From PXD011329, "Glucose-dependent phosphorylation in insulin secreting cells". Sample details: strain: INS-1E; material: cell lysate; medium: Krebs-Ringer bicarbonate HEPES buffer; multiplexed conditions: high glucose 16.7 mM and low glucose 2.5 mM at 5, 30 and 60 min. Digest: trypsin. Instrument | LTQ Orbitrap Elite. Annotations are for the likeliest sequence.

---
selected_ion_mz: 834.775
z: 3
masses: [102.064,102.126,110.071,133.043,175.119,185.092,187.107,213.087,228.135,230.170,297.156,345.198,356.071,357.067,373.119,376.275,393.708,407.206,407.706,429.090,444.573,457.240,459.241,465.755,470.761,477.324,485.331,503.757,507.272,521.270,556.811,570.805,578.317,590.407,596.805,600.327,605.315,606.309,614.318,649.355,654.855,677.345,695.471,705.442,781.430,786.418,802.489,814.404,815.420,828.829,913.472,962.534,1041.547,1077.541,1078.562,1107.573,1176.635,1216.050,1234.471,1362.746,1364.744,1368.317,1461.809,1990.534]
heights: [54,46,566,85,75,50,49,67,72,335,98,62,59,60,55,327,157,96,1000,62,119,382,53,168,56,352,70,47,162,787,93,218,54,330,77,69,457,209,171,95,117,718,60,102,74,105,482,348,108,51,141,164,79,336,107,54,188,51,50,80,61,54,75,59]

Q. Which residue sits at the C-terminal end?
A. K, lysine.

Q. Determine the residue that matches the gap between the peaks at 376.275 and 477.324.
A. Measured gap 101.049 versus residue mass 101.048: a match to threonine (T).

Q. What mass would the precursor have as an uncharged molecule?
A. Computed: 2501.303 Da. Method: (m/z − 1.00728) × 3.

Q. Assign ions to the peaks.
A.
y1	376.28
y2	477.32
y3	590.41
y4	705.44
y5	802.49
y7	1077.54
b1	345.20
b2	459.24
b3	606.31
b4	677.35
b5	814.40
b5 2+	407.71
b6	913.47
b6 2+	457.24
b7 2+	521.27
b8 2+	570.81
b9 2+	614.32
y12-H2O 2+	786.42
b9-H2O 2+	605.32
b10-H2O 2+	654.86
a3	578.32
a4	649.36
internal PD-CO	185.09
internal VS	187.11
internal PD	213.09
internal VQ	228.14
internal DC[Carbamidomethyl]P	373.12
Imm-H	110.07
Imm-C(cam)	133.04
whole tag	230.17

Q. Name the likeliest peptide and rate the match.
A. [TMT6plex]-DNFAHVQVSVVDC[Carbamidomethyl]PDLTK[TMT6plex] (prob. 99%)

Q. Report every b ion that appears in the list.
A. b1, b2, b3, b4, b5, b6, b7, b8 and b9.